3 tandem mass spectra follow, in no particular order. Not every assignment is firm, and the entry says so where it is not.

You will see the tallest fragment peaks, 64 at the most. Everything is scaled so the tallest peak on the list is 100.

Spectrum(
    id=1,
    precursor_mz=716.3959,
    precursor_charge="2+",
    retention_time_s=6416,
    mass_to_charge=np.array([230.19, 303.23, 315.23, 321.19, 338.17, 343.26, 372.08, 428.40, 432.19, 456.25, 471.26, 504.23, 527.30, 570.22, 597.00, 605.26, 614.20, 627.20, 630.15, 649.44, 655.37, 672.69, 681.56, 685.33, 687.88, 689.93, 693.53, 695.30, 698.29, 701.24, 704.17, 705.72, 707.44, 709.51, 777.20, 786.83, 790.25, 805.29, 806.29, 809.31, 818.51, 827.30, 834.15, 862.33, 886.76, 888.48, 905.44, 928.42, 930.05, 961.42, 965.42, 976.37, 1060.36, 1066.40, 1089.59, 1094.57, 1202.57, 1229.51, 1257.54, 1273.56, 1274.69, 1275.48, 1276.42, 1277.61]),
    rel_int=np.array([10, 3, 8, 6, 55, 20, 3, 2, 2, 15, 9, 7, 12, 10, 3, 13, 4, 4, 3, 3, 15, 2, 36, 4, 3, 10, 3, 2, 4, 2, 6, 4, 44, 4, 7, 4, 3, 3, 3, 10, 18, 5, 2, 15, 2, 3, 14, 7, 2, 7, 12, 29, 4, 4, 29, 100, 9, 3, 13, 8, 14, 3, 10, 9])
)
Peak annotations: 315.23: a1+; 321.19: y2-NH3+; 338.17: y2+; 343.26: b1+; 428.40: a2+; 456.25: b2+; 527.30: b3+; 614.20: y4+; 655.37: b4+; 707.44: precursor-H2O++; 818.51: b5+; 905.44: y6+; 965.42: b6+; 976.37: y7+; 1089.59: y8+; 1094.57: b7+; 1257.54: b8+
Suggested sequence: (tmt)-LLAQYFEYR (99%)
Precursor error: +0.8 ppm
Bonds covered: 8 of 8
Species: Mus musculus
Precursor neutral mass: 1430.777 Da
Order not fixed by the main ion series: none

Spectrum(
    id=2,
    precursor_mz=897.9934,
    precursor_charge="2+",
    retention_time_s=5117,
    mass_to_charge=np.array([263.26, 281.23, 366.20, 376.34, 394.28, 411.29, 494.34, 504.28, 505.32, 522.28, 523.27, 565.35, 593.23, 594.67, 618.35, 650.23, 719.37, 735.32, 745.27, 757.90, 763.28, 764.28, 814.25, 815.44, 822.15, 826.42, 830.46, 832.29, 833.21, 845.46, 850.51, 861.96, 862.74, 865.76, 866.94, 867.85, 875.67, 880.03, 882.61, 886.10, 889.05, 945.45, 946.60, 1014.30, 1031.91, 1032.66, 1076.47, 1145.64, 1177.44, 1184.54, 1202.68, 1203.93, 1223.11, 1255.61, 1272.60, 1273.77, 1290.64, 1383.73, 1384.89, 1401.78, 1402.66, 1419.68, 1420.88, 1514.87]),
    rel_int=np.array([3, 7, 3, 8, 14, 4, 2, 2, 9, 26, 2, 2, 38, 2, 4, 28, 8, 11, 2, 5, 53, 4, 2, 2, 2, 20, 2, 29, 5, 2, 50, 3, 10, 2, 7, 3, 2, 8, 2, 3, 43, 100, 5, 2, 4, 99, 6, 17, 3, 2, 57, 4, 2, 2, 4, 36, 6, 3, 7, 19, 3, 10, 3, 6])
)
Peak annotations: 263.26: b2-H2O+; 281.23: b2+; 366.20: a3+; 394.28: b3+; 504.28: b4-H2O+; 505.32: y2+ or b4-NH3+; 522.28: b4+; 523.27: b4+ isotope; 565.35: a5+; 593.23: b5+; 618.35: y3+; 650.23: b6+; 719.37: y4+; 735.32: a7+; 745.27: b7-H2O+; 757.90: y12++; 763.28: b7+; 764.28: b7+ isotope; 826.42: y13++; 830.46: y5-H2O+; 832.29: b8-H2O+; 833.21: b8-H2O+ isotope; 850.51: b8+; 889.05: precursor-H2O++; 945.45: y6+; 946.60: y6+ isotope; 1032.66: y7+; 1076.47: b10+; 1145.64: y8+; 1177.44: b11+; 1184.54: y9-H2O+; 1202.68: y9+; 1255.61: y10-H2O+; 1272.60: b12-H2O+; 1273.77: y10+; 1290.64: b12+; 1383.73: y11-H2O+; 1384.89: y11-NH3+; 1401.78: y11+; 1419.68: b13+; 1420.88: b13+ isotope; 1514.87: y12+
Suggested sequence: (ac)-THLQAGLSPETLEK(tmt) (99%)
Precursor error: -0.2 ppm
Bonds covered: 12 of 13
Species: Mus musculus
Precursor neutral mass: 1793.972 Da
Order not fixed by the main ion series: P9-E10

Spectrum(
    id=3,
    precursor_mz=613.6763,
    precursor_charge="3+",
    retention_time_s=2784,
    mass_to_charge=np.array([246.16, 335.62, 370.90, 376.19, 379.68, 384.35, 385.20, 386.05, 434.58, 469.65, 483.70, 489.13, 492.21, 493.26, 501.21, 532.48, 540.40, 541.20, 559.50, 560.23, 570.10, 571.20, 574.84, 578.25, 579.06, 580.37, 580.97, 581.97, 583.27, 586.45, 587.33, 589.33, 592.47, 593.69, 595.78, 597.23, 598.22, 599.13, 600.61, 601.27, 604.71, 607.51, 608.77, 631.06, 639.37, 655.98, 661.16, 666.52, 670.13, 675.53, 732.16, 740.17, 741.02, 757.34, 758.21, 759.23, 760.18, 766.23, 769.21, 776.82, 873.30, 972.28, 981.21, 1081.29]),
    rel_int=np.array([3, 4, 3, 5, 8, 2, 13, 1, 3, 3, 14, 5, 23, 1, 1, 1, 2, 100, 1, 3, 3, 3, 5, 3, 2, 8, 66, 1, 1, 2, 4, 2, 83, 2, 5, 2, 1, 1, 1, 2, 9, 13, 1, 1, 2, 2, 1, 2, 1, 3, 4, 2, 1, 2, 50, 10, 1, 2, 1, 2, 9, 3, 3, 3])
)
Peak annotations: 335.62: b4-H3PO4++; 376.19: y1+; 379.68: y5++; 385.20: b5-H3PO4++; 434.58: b6-H3PO4++; 483.70: b6++; 489.13: y2+; 492.21: b7-H3PO4++; 541.20: b7++; 560.23: y3+; 571.20: y9-H3PO4++; 580.97: precursor-H3PO4+++; 607.51: precursor-H2O+++; 732.16: b11++; 758.21: y5+; 759.23: y5+ isotope; 873.30: y6+; 972.28: y7+; 1081.29: b7+
Suggested sequence: (tmt)-RSQS(ph)VVDPTALK(tmt) (80%); else (tmt)-RS(ph)QSVVDPTALK(tmt) (15%)
The site of the modification is ambiguous.
Species: Mus musculus
Precursor neutral mass: 1838.007 Da

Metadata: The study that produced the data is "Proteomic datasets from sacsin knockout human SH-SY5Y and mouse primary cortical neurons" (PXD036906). Sampled organism(s): Mus musculus. Enzyme: trypsin. Method used for fragmentation: CID. Expect fragment mass errors of up to 0.5 m/z.